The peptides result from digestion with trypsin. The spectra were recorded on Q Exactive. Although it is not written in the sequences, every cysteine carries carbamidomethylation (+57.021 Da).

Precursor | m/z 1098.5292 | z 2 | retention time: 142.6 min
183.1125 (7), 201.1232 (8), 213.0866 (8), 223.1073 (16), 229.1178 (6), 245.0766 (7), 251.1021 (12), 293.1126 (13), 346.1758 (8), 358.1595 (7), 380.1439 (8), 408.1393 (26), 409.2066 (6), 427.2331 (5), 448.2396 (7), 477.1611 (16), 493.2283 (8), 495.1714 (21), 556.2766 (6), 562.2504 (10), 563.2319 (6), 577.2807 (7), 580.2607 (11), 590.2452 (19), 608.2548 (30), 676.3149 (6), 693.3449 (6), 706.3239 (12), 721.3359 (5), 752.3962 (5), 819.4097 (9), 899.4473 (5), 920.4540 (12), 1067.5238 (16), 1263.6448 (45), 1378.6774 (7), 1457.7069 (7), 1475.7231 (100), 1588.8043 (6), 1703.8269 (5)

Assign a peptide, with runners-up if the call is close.
ISYEDLPDPVFTIEEATEK
Probability correct: 99%
Next best: none close

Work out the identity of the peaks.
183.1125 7 b2-H2O+
201.1232 8 b2+
213.0866 8 PD internal
223.1073 16 SY-CO internal
229.1178 6 DL internal
245.0766 7 ED internal
251.1021 12 SY internal
293.1126 13 YE internal
346.1758 8 b3-H2O+
358.1595 7 EDL internal
380.1439 8 SYE internal
408.1393 26 YED internal
409.2066 6 PDPV internal
427.2331 5 unknown
448.2396 7 y4+
477.1611 16 unknown
493.2283 8 b4+
495.1714 21 SYED internal
556.2766 6 PDPVF internal
562.2504 10 unknown
563.2319 6 unknown
577.2807 7 y5+
580.2607 11 a5+
590.2452 19 b5-H2O+
608.2548 30 b5+
676.3149 6 unknown
693.3449 6 a6+
706.3239 12 y6+
721.3359 5 b6+
752.3962 5 unknown
819.4097 9 y7+
899.4473 5 unknown
920.4540 12 y8+
1067.5238 16 y9+
1263.6448 45 y11+
1378.6774 7 y12+
1457.7069 7 y13-H2O+
1475.7231 100 y13+
1588.8043 6 y14+
1703.8269 5 y15+

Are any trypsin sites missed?
Zero missed sites.